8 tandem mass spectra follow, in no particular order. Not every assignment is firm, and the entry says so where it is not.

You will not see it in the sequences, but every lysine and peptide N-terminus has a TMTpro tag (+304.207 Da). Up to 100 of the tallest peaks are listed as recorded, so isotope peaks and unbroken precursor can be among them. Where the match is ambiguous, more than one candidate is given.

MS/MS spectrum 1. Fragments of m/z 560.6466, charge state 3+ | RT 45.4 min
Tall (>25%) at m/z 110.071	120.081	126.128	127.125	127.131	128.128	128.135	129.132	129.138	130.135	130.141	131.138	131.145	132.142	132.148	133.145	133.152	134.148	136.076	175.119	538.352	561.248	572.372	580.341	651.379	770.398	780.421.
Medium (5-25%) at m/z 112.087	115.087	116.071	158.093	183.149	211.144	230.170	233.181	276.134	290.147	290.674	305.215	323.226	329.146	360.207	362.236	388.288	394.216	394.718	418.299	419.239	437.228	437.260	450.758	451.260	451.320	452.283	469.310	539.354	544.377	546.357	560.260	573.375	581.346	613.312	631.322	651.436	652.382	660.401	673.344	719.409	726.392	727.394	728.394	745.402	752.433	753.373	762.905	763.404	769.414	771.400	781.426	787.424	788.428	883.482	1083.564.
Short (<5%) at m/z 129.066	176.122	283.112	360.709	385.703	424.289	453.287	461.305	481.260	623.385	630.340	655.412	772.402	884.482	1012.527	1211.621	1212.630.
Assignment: FQAEIPLMRDR [0.99]
Mass error: +1.8 ppm
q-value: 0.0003
Ion assignments: [(112.087, "R-NH3 immonium"), (120.081, "F immonium"), (126.128, "tag reporter"), (127.125, "tag reporter"), (127.131, "tag reporter"), (128.128, "tag reporter"), (128.135, "tag reporter"), (129.132, "tag reporter"), (129.138, "tag reporter"), (130.135, "tag reporter"), (130.141, "tag reporter"), (131.138, "tag reporter"), (131.145, "tag reporter"), (132.142, "tag reporter"), (132.148, "tag reporter"), (133.145, "tag reporter"), (133.152, "tag reporter"), (134.148, "tag reporter"), (158.093, "y1-NH3+"), (175.119, "y1+"), (176.122, "y1+ 13C"), (290.147, "y2+"), (305.215, "tag ion"), (329.146, "int QAE"), (385.703, "y6-NH3++"), (394.216, "y6++"), (394.718, "y6++ 13C"), (424.289, "a1+"), (450.758, "y7++"), (451.260, "y7++ 13C"), (452.283, "b1+"), (453.287, "b1+ 13C"), (580.341, "b2+"), (581.346, "b2+ 13C"), (613.312, "int PLMRD"), (623.385, "a3+"), (651.379, "b3+"), (652.382, "b3+ 13C"), (673.344, "y5-NH3+"), (769.414, "y6-H2O+"), (770.398, "y6-NH3+"), (771.400, "y6-NH3+ 13C"), (772.402, "y6-NH3+ 13C2"), (780.421, "b4+"), (781.426, "b4+ 13C"), (787.424, "y6+"), (788.428, "y6+ 13C"), (883.482, "y7-NH3+"), (884.482, "y7-NH3+ 13C"), (1012.527, "y8-NH3+"), (1083.564, "y9-NH3+"), (1211.621, "y10-NH3+"), (1212.630, "y10-NH3+ 13C")]

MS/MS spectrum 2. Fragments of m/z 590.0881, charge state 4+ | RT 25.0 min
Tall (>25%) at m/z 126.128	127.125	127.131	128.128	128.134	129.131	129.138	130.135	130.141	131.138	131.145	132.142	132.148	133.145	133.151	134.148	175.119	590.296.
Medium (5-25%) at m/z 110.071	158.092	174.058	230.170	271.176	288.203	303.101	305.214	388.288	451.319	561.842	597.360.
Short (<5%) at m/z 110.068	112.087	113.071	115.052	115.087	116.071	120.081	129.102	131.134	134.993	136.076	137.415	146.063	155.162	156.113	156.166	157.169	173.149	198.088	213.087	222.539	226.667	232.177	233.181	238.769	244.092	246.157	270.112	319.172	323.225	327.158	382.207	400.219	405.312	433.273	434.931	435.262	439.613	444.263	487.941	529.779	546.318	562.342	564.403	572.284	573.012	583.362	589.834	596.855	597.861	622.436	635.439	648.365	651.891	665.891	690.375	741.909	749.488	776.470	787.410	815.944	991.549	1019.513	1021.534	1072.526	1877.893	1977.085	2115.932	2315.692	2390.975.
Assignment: QQEKAHMM[+15.9949]NAIK [0.50]; else QQEKAHM[+15.9949]MNAIK [0.50]
Ion assignments (best match): [(110.071, "H immonium"), (126.128, "tag reporter"), (127.125, "tag reporter"), (127.131, "tag reporter"), (128.128, "tag reporter"), (128.134, "tag reporter"), (129.131, "tag reporter"), (129.138, "tag reporter"), (130.135, "tag reporter"), (130.141, "tag reporter"), (131.134, "tag reporter"), (131.138, "tag reporter"), (131.145, "tag reporter"), (132.142, "tag reporter"), (132.148, "tag reporter"), (133.145, "tag reporter"), (133.151, "tag reporter"), (134.148, "tag reporter"), (305.214, "tag ion"), (433.273, "b1+"), (444.263, "b6+++"), (451.319, "y1+"), (487.941, "b7+++"), (561.842, "b4++"), (562.342, "b4++ 13C"), (564.403, "y2+"), (597.360, "b5++"), (597.861, "b5++ 13C"), (635.439, "y3+"), (665.891, "b6++"), (690.375, "b3+"), (749.488, "y4+")]

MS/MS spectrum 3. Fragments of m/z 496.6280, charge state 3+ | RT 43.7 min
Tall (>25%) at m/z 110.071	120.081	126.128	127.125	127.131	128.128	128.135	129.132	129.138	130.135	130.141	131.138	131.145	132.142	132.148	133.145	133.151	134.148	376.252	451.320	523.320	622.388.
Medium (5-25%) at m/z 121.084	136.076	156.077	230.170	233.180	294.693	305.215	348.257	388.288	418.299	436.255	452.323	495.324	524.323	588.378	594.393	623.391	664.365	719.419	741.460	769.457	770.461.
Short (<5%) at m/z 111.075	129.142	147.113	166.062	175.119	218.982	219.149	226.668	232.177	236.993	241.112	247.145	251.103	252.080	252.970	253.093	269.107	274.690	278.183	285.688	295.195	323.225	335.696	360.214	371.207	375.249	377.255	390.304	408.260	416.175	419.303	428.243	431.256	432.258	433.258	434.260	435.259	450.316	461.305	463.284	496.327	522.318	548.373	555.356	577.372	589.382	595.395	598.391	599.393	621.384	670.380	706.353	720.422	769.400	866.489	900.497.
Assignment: AFVFMHK [0.99]
Mass error: +0.4 ppm
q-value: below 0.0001
Ion assignments: [(110.071, "H immonium"), (111.075, "H immonium 13C"), (120.081, "F immonium"), (121.084, "F immonium 13C"), (126.128, "tag reporter"), (127.125, "tag reporter"), (127.131, "tag reporter"), (128.128, "tag reporter"), (128.135, "tag reporter"), (129.132, "tag reporter"), (129.138, "tag reporter"), (129.142, "tag reporter"), (130.135, "tag reporter"), (130.141, "tag reporter"), (131.138, "tag reporter"), (131.145, "tag reporter"), (132.142, "tag reporter"), (132.148, "tag reporter"), (133.145, "tag reporter"), (133.151, "tag reporter"), (134.148, "tag reporter"), (219.149, "int FV-CO"), (241.112, "int MH-CO"), (247.145, "int FV"), (269.107, "int MH"), (294.693, "y2++"), (295.195, "y2++ 13C"), (305.215, "tag ion"), (348.257, "a1+"), (360.214, "y3++"), (376.252, "b1+"), (377.255, "b1+ 13C"), (416.175, "int FMH"), (451.320, "y1+"), (452.323, "y1+ 13C"), (523.320, "b2+"), (524.323, "b2+ 13C"), (588.378, "y2+"), (589.382, "y2+ 13C"), (594.393, "a3+"), (595.395, "a3+ 13C"), (622.388, "b3+"), (623.391, "b3+ 13C"), (719.419, "y3+"), (720.422, "y3+ 13C"), (741.460, "a4+"), (769.457, "b4+"), (770.461, "b4+ 13C"), (866.489, "y4+"), (900.497, "b5+")]

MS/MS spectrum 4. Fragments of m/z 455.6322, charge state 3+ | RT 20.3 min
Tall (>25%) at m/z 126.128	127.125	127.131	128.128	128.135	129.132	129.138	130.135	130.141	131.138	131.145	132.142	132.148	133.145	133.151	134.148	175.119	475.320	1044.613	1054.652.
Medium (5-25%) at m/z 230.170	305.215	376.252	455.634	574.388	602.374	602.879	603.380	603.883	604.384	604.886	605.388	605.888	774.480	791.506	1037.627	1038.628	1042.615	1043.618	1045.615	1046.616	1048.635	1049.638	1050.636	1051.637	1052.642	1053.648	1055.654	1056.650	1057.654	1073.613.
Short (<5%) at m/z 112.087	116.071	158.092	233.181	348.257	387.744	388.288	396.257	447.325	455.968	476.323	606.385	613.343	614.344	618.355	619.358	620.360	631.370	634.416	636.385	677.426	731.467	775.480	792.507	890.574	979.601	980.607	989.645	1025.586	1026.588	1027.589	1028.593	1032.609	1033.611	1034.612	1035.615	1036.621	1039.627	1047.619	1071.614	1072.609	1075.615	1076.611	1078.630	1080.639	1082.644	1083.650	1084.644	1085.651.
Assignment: AVVPSKR [0.95]
Mass error: -3.6 ppm
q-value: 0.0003
Ion assignments: [(112.087, "R-NH3 immonium"), (126.128, "tag reporter"), (127.125, "tag reporter"), (127.131, "tag reporter"), (128.128, "tag reporter"), (128.135, "tag reporter"), (129.132, "tag reporter"), (129.138, "tag reporter"), (130.135, "tag reporter"), (130.141, "tag reporter"), (131.138, "tag reporter"), (131.145, "tag reporter"), (132.142, "tag reporter"), (132.148, "tag reporter"), (133.145, "tag reporter"), (133.151, "tag reporter"), (134.148, "tag reporter"), (158.092, "y1-NH3+"), (175.119, "y1+"), (305.215, "tag ion"), (348.257, "a1+"), (376.252, "b1+"), (387.744, "y4-NH3++"), (396.257, "y4++"), (447.325, "a2+"), (455.634, "precursor+++"), (455.968, "precursor+++ 13C"), (475.320, "b2+"), (476.323, "b2+ 13C"), (574.388, "b3+"), (677.426, "y3-NH3+"), (774.480, "y4-NH3+"), (775.480, "y4-NH3+ 13C"), (791.506, "y4+"), (792.507, "y4+ 13C"), (890.574, "y5+"), (989.645, "y6+")]

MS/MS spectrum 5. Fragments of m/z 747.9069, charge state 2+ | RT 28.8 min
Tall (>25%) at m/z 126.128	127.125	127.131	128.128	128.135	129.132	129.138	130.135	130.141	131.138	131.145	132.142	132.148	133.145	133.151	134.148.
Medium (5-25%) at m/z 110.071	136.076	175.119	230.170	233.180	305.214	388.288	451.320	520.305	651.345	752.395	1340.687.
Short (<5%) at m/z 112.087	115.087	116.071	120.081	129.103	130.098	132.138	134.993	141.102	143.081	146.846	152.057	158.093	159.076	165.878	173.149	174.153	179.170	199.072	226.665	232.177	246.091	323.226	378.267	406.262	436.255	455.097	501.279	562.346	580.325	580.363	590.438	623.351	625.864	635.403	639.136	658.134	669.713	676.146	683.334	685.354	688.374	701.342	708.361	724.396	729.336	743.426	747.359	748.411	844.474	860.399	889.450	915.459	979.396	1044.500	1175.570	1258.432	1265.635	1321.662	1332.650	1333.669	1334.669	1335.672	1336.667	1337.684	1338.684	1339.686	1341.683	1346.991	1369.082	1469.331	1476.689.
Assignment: TNMTYEK [0.99]
Mass error: -3.5 ppm
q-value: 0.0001
Ion assignments: [(126.128, "tag reporter"), (127.125, "tag reporter"), (127.131, "tag reporter"), (128.128, "tag reporter"), (128.135, "tag reporter"), (129.132, "tag reporter"), (129.138, "tag reporter"), (130.135, "tag reporter"), (130.141, "tag reporter"), (131.138, "tag reporter"), (131.145, "tag reporter"), (132.138, "tag reporter"), (132.142, "tag reporter"), (132.148, "tag reporter"), (133.145, "tag reporter"), (133.151, "tag reporter"), (134.148, "tag reporter"), (136.076, "Y immonium"), (305.214, "tag ion"), (378.267, "a1+"), (406.262, "b1+"), (451.320, "y1+"), (520.305, "b2+"), (580.363, "y2+"), (623.351, "a3+"), (651.345, "b3+"), (724.396, "a4+"), (743.426, "y3+"), (752.395, "b4+"), (844.474, "y4+"), (915.459, "b5+"), (1044.500, "b6+")]

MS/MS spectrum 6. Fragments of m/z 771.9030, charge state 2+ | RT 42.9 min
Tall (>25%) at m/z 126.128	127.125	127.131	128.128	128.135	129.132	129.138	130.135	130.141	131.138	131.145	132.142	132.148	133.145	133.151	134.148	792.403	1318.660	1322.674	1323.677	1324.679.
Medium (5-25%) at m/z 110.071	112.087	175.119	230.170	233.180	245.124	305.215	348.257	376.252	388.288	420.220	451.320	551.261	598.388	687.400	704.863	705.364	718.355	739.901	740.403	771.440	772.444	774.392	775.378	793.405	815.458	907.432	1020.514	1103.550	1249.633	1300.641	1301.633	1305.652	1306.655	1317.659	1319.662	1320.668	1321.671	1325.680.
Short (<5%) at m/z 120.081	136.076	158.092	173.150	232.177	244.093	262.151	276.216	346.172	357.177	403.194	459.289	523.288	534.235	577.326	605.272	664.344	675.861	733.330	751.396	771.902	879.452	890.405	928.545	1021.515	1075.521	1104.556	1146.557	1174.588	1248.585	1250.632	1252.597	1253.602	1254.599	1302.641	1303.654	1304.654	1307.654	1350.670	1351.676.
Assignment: AM[+15.9949]LDQLMGTSR [0.99]
Mass error: +3.1 ppm
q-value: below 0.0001
Ion assignments: [(112.087, "R-NH3 immonium"), (126.128, "tag reporter"), (127.125, "tag reporter"), (127.131, "tag reporter"), (128.128, "tag reporter"), (128.135, "tag reporter"), (129.132, "tag reporter"), (129.138, "tag reporter"), (130.135, "tag reporter"), (130.141, "tag reporter"), (131.138, "tag reporter"), (131.145, "tag reporter"), (132.142, "tag reporter"), (132.148, "tag reporter"), (133.145, "tag reporter"), (133.151, "tag reporter"), (134.148, "tag reporter"), (158.092, "y1-NH3+"), (175.119, "y1+"), (245.124, "y2-NH3+"), (262.151, "y2+"), (305.215, "tag ion"), (346.172, "y3-NH3+"), (348.257, "a1+"), (357.177, "int LDQ"), (376.252, "b1+"), (403.194, "y4-NH3+"), (420.220, "y4+"), (459.289, "b2-CH4SO+"), (523.288, "b2+"), (534.235, "y5-NH3+"), (551.261, "y5+"), (664.344, "y6+"), (687.400, "b4-CH4SO+"), (739.901, "precursor-CH4SO++"), (740.403, "precursor-CH4SO++ 13C"), (751.396, "b4+"), (771.902, "precursor++"), (774.392, "y7-H2O+"), (775.378, "y7-NH3+"), (792.403, "y7+"), (793.405, "y7+ 13C"), (815.458, "b5-CH4SO+"), (879.452, "b5+"), (890.405, "y8-NH3+"), (907.432, "y8+"), (928.545, "b6-CH4SO+"), (1020.514, "y9+"), (1021.515, "y9+ 13C"), (1103.550, "y10-CH4SO+"), (1104.556, "y10-CH4SO+ 13C"), (1350.670, "b10-H2O+"), (1351.676, "b10-H2O+ 13C")]

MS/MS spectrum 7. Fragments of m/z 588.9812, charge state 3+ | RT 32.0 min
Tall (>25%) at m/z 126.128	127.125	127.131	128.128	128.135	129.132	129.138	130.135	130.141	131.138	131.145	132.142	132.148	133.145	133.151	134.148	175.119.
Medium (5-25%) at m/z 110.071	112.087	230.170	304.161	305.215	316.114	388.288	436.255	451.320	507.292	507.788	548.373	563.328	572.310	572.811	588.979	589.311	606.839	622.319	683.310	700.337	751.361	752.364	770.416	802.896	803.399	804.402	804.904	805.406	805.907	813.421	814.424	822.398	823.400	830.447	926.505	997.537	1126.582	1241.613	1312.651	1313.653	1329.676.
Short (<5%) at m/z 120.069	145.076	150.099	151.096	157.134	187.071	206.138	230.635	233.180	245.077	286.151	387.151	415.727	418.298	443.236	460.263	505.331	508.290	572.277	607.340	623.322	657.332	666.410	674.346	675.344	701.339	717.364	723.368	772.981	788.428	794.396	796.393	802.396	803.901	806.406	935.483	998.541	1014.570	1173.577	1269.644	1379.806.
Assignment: MADEAILQERER [0.99]
Mass error: +3.2 ppm
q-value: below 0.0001
Ion assignments: [(112.087, "R-NH3 immonium"), (126.128, "tag reporter"), (127.125, "tag reporter"), (127.131, "tag reporter"), (128.128, "tag reporter"), (128.135, "tag reporter"), (129.132, "tag reporter"), (129.138, "tag reporter"), (130.135, "tag reporter"), (130.141, "tag reporter"), (131.138, "tag reporter"), (131.145, "tag reporter"), (132.142, "tag reporter"), (132.148, "tag reporter"), (133.145, "tag reporter"), (133.151, "tag reporter"), (134.148, "tag reporter"), (175.119, "y1+"), (187.071, "int AD"), (230.635, "y3++"), (245.077, "int DE"), (286.151, "y2-H2O+"), (304.161, "y2+"), (305.215, "tag ion"), (316.114, "int ADE"), (387.151, "int ADEA"), (415.727, "y6++"), (436.255, "b1+"), (443.236, "y3-NH3+"), (460.263, "y3+"), (507.292, "b2+"), (507.788, "y8++"), (508.290, "y8++ 13C"), (572.277, "y4-NH3+"), (572.310, "y9++"), (572.811, "y9++ 13C"), (588.979, "precursor+++"), (589.311, "precursor+++ 13C"), (622.319, "b3+"), (623.322, "b3+ 13C"), (700.337, "y5-NH3+"), (701.339, "y5-NH3+ 13C"), (717.364, "y5+"), (723.368, "a4+"), (751.361, "b4+"), (752.364, "b4+ 13C"), (813.421, "y6-NH3+"), (814.424, "y6-NH3+ 13C"), (822.398, "b5+"), (823.400, "b5+ 13C"), (830.447, "y6+"), (926.505, "y7-NH3+"), (935.483, "b6+"), (997.537, "y8-NH3+"), (998.541, "y8-NH3+ 13C"), (1014.570, "y8+"), (1126.582, "y9-NH3+"), (1241.613, "y10-NH3+"), (1312.651, "y11-NH3+"), (1313.653, "y11-NH3+ 13C"), (1329.676, "y11+")]

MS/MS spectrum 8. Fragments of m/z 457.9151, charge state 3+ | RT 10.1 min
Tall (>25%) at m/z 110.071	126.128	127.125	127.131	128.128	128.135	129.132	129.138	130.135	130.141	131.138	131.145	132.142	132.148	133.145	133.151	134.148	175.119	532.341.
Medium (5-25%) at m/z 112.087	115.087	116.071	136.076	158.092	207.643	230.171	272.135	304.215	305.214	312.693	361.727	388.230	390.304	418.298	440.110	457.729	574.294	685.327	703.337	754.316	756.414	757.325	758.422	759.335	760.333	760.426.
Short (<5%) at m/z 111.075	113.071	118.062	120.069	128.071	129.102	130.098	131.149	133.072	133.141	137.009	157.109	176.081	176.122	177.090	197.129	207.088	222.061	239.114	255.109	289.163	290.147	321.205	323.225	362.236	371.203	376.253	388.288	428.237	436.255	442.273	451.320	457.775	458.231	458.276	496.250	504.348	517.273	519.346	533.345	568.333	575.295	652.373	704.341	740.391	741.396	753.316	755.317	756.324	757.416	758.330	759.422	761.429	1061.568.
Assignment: INHEGEVNR [0.99]
Mass error: +0.5 ppm
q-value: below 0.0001
Ion assignments: [(110.071, "H immonium"), (111.075, "H immonium 13C"), (112.087, "R-NH3 immonium"), (126.128, "tag reporter"), (127.125, "tag reporter"), (127.131, "tag reporter"), (128.128, "tag reporter"), (128.135, "tag reporter"), (129.132, "tag reporter"), (129.138, "tag reporter"), (130.135, "tag reporter"), (130.141, "tag reporter"), (131.138, "tag reporter"), (131.145, "tag reporter"), (131.149, "tag reporter"), (132.142, "tag reporter"), (132.148, "tag reporter"), (133.141, "tag reporter"), (133.145, "tag reporter"), (133.151, "tag reporter"), (134.148, "tag reporter"), (157.109, "y1-H2O+"), (158.092, "y1-NH3+"), (175.119, "y1+"), (176.122, "y1+ 13C"), (272.135, "y2-NH3+"), (289.163, "y2+"), (305.214, "tag ion"), (371.203, "y3-NH3+"), (388.230, "y3+"), (390.304, "a1+"), (418.298, "b1+"), (428.237, "b5++"), (504.348, "a2+"), (517.273, "y4+"), (532.341, "b2+"), (533.345, "b2+ 13C"), (574.294, "y5+"), (575.295, "y5+ 13C"), (652.373, "b3-NH3+"), (685.327, "y6-H2O+"), (703.337, "y6+"), (704.341, "y6+ 13C")]

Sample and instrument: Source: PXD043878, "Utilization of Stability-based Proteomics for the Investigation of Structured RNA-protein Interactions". organism=Homo sapiens. The sample: strain: LNCaP; material: nuclear lysate. Protease used: trypsin. The instrument was Orbitrap Exploris 480, and the fragmentation method was HCD.